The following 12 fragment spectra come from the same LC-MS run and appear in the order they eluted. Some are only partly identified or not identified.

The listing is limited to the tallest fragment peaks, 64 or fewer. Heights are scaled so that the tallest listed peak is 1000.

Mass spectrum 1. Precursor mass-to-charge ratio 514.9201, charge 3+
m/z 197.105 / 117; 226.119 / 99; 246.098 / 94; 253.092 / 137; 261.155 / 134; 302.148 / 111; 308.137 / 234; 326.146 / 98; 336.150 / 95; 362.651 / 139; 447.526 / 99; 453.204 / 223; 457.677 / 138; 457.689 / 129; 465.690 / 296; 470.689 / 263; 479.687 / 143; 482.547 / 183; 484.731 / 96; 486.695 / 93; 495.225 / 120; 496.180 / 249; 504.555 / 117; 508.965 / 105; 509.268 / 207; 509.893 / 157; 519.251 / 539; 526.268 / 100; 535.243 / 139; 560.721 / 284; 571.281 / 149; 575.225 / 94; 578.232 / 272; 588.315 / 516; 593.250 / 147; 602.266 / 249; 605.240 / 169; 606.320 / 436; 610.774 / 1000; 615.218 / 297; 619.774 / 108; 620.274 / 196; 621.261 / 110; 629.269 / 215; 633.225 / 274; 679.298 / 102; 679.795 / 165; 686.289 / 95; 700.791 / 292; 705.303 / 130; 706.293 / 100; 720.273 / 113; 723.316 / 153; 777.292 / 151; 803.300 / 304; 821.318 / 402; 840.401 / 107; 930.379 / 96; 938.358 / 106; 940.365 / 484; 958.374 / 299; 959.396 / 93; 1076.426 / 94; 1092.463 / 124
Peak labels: none made
Top hit: unknown

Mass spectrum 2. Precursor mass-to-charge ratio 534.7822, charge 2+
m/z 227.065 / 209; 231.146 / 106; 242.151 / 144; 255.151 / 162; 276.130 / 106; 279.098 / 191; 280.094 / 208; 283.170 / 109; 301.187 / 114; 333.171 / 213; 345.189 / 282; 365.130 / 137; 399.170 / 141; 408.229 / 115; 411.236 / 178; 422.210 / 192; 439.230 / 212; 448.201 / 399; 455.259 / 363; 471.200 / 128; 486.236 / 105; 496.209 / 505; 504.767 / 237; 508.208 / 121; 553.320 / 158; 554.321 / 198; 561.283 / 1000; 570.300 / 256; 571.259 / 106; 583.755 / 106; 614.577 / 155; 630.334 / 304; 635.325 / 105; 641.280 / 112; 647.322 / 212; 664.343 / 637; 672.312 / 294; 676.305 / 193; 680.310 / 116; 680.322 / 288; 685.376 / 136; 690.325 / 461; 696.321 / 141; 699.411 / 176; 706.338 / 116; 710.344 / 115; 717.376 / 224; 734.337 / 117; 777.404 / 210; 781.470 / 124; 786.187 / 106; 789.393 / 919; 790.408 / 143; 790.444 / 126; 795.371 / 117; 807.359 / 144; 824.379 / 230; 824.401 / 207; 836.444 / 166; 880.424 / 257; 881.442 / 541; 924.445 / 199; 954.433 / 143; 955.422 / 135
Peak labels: none made
Top hit: unknown

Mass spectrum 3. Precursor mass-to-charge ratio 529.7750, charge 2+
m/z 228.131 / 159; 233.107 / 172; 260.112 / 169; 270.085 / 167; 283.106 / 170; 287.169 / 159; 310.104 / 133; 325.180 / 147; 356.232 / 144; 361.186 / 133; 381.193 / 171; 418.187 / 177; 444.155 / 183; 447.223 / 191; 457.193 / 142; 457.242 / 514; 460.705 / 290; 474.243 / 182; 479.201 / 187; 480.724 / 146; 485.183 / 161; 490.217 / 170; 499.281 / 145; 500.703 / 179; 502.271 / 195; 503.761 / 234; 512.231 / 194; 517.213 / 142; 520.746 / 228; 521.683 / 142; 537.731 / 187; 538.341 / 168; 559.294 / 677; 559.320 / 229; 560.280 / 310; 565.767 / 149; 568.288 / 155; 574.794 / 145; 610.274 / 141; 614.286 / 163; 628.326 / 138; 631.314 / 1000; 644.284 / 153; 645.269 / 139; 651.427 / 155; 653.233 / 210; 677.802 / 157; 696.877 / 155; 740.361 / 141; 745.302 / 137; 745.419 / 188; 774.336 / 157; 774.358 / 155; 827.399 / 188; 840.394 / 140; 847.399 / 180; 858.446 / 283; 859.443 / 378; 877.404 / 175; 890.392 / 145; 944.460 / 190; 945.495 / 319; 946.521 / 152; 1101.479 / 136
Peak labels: 361.186: y(3) +ADR; 560.280: y(5) +QA; 631.314: y(6) +A; 858.446: y(8) +NI; 499.281: b(5); 614.286: y(6)-17; 287.169: a(3)
Top hit: SLNIAQAADR
Probability correct: 45%

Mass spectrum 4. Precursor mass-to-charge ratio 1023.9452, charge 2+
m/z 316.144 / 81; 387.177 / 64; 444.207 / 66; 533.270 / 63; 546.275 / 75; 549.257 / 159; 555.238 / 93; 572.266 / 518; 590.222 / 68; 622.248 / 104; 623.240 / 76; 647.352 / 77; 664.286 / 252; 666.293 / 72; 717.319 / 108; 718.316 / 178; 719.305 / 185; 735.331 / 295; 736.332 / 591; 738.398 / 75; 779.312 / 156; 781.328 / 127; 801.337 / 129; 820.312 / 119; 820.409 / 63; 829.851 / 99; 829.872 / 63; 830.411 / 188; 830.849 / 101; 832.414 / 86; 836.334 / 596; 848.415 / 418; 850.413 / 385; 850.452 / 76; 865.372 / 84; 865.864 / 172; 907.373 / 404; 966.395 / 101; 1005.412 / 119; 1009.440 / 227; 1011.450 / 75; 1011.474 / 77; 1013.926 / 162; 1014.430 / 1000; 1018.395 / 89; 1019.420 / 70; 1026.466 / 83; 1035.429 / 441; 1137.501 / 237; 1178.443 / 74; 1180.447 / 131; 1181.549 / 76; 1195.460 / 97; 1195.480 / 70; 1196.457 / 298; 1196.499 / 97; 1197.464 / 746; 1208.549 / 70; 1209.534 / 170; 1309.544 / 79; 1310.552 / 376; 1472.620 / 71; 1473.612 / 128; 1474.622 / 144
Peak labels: none made
Top hit: unassigned

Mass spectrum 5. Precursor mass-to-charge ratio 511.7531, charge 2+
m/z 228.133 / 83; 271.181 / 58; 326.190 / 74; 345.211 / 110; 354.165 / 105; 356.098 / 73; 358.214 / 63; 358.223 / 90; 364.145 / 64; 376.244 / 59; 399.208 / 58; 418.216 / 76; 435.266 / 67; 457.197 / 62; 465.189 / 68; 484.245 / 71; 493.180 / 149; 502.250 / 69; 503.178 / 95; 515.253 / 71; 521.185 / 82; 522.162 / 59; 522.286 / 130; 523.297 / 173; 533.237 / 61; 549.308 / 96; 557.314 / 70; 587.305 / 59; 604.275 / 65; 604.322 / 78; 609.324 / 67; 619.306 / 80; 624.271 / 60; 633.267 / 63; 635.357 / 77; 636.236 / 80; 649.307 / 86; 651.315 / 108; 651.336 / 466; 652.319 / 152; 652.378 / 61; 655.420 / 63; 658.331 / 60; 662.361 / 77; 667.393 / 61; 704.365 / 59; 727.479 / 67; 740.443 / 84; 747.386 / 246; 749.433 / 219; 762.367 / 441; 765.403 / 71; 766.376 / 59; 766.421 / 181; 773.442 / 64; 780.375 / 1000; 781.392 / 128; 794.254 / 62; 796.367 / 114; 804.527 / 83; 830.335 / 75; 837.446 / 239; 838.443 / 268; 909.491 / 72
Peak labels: none made
Top hit: unknown

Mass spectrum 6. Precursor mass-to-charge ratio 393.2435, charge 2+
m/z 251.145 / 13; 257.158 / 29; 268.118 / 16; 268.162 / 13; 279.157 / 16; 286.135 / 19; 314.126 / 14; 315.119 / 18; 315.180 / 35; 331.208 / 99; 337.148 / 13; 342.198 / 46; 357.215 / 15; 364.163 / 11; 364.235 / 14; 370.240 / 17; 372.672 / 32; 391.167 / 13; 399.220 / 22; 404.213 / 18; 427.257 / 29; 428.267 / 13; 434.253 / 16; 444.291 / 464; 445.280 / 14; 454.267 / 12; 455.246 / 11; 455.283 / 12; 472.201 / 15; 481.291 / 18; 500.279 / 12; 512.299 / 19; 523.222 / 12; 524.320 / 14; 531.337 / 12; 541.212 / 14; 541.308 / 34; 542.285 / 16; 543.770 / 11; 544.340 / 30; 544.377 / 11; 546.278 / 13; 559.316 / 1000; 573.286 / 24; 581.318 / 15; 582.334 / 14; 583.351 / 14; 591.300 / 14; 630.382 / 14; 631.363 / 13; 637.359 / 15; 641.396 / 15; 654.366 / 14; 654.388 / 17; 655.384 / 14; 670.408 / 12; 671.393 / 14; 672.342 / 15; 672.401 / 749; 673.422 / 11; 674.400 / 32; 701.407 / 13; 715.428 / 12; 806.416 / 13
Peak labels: none made
Top hit: unassigned

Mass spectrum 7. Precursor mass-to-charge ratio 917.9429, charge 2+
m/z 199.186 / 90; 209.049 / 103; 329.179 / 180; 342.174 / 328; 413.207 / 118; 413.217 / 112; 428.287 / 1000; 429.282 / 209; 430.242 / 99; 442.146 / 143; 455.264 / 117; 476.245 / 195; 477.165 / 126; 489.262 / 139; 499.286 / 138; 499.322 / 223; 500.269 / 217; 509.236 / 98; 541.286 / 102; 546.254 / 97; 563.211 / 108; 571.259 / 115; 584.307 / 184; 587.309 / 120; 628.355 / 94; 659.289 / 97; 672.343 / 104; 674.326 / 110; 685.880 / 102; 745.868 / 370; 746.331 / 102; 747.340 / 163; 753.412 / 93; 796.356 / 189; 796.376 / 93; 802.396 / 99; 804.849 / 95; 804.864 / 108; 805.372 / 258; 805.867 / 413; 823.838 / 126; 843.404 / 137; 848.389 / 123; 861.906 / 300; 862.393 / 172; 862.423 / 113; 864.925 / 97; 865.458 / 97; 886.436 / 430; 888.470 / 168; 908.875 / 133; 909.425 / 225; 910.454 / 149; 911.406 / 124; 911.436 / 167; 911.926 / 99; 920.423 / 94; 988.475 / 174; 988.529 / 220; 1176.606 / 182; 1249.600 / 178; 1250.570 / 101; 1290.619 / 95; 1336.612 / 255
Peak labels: none made
Top hit: unassigned

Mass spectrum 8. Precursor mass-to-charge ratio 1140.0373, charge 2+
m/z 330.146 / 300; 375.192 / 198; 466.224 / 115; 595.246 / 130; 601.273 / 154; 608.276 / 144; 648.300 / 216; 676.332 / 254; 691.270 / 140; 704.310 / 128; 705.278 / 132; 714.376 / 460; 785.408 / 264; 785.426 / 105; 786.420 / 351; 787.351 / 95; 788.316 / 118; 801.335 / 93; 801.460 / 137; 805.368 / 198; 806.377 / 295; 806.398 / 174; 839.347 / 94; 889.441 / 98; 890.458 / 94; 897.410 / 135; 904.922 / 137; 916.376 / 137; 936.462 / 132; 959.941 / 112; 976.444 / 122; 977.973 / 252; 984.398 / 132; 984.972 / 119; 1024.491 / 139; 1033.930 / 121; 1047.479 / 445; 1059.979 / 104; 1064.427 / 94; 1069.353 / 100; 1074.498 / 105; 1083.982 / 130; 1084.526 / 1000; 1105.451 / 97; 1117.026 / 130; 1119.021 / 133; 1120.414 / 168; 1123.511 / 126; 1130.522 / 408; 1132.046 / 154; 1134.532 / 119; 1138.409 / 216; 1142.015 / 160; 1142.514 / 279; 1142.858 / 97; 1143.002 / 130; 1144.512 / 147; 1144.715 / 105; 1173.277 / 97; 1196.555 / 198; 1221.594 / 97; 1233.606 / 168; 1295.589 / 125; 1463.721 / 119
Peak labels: none made
Top hit: unidentified

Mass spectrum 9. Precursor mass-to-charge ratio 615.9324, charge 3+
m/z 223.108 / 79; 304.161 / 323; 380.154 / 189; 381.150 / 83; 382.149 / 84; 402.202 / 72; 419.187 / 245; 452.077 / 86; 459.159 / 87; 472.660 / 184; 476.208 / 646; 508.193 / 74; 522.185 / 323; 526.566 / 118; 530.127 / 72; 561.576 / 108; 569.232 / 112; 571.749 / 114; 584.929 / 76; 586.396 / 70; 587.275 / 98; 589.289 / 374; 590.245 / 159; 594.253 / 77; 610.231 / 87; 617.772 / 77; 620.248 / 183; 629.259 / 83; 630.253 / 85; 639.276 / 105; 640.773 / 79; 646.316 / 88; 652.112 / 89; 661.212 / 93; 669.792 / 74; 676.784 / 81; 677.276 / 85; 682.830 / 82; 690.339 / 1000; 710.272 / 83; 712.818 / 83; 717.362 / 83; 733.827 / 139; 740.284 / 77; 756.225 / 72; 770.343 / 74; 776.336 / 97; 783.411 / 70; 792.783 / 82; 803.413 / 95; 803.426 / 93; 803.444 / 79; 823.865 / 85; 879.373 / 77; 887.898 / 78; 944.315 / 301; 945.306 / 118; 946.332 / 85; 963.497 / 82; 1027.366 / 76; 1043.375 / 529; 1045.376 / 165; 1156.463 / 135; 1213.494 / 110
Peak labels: none made
Top hit: unidentified

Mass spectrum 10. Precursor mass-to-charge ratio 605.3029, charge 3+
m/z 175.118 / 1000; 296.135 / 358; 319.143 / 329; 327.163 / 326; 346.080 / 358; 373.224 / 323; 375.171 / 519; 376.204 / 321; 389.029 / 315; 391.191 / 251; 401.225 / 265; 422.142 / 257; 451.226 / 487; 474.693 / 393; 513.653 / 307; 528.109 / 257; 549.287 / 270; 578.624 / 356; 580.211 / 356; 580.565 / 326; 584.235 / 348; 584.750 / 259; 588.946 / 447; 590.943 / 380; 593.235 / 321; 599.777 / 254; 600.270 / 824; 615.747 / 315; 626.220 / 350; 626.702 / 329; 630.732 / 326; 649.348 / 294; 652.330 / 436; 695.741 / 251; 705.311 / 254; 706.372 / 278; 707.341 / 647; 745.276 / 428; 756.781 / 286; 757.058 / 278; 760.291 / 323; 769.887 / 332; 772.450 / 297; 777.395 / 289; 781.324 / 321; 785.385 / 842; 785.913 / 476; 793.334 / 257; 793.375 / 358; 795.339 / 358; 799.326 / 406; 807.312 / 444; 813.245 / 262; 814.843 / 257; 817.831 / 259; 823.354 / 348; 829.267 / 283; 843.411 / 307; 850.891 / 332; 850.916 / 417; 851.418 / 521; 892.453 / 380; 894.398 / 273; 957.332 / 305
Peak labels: none made
Top hit: unknown

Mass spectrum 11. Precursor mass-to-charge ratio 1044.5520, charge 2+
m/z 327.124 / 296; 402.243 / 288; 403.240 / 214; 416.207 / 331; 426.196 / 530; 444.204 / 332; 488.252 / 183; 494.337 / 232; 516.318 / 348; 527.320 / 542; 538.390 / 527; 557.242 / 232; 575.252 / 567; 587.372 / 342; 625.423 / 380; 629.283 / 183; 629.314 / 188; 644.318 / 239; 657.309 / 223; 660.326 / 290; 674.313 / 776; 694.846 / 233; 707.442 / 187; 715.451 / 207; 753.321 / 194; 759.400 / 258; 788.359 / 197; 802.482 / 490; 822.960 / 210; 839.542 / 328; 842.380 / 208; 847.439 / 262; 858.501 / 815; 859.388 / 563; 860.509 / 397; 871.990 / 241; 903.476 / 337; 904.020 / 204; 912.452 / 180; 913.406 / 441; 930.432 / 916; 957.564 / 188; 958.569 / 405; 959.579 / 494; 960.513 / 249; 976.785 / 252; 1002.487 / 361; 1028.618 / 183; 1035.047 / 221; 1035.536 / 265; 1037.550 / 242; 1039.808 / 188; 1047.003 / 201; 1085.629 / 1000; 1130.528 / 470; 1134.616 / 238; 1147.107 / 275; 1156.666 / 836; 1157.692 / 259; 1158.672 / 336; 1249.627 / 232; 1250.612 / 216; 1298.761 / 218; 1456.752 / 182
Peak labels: none made
Top hit: unassigned

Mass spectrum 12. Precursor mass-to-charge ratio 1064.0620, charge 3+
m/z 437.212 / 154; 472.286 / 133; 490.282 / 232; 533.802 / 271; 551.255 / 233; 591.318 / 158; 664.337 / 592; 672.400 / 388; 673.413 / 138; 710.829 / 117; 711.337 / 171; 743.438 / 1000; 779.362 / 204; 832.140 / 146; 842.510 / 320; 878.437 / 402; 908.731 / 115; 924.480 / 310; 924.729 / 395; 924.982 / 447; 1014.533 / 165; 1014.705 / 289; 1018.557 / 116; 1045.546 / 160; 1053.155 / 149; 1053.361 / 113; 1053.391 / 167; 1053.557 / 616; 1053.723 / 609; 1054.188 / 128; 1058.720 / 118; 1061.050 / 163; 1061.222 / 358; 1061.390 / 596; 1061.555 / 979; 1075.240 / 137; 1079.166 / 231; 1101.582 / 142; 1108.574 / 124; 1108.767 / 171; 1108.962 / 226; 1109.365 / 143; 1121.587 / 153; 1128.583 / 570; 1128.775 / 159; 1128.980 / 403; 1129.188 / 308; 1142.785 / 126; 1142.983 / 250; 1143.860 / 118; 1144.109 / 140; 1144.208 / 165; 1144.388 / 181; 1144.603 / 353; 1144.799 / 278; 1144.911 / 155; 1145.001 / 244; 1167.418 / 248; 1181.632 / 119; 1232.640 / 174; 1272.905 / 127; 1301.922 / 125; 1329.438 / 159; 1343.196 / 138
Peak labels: 1272.905: b(23)^2
Top hit: [Gln->pyro-Glu]-QC[Carbamidomethyl]DGTDNC[Carbamidomethyl]GDGTDEEDC[Carbamidomethyl]EPPTAHTTHC[Carbamidomethyl]K
Probability correct: 50%

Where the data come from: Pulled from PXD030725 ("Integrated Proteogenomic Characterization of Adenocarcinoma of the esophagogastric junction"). The sample comes from Homo sapiens. The sample: material: esophagogastric junction tissue. The proteins had been digested by trypsin. These spectra were measured on autoflex.